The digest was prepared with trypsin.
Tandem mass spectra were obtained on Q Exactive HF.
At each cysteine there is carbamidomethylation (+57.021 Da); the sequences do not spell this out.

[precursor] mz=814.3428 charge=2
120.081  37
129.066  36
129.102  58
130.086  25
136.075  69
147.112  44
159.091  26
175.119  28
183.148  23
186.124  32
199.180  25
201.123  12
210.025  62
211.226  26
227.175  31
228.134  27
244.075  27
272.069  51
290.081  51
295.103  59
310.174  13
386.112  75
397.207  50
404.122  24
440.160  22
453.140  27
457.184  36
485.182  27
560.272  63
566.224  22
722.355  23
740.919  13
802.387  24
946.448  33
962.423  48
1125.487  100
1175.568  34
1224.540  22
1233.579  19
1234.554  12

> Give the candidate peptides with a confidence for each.
ECNVYCEIYSYK 99%

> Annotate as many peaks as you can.
129.102,y1-H2O
130.086,y1-NH3
136.075,imm Y
147.112,y1
272.069,b2-H2O
290.081,b2
310.174,y2
386.112,b3-H2O
397.207,y3
404.122,b3
453.140,int(YCE)
485.182,b4-H2O
560.272,y4
566.224,int(YCEI)
802.387,y6
962.423,y7
1125.487,y8
1224.540,y9